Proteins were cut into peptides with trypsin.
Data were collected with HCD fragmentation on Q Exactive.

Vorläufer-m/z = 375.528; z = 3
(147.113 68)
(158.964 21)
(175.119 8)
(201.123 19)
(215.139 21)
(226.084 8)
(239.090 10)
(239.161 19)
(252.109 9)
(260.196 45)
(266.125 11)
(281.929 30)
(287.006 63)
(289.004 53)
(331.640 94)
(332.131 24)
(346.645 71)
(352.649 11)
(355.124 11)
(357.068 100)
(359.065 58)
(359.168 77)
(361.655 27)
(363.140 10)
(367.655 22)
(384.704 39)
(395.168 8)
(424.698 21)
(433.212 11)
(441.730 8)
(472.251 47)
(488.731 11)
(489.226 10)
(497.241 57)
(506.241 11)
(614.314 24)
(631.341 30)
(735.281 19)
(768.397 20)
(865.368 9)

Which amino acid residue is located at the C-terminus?
Lysine, symbol K.

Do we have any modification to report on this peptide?
None.

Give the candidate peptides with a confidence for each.
- LENHQENLK, probability 99%

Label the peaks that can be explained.
y1 at 147.113; y8-H2O²⁺ at 497.241; y2 at 260.196; y6²⁺ at 384.704; y5 at 631.341; y5-NH3 at 614.314; b6-NH3²⁺ at 367.655; a2 at 215.139; y6 at 768.397; y7-NH3²⁺ at 433.212; y8²⁺ at 506.241; b7 at 865.368; y7²⁺ at 441.730; int(HQE) at 395.168

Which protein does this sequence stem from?
Cell growth-regulating nucleolar protein (Lyar, Q6AYK5), residues 203 to 211.

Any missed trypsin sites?
No missed sites.

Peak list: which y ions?
y1, y2, y5, y6, y7 and y8.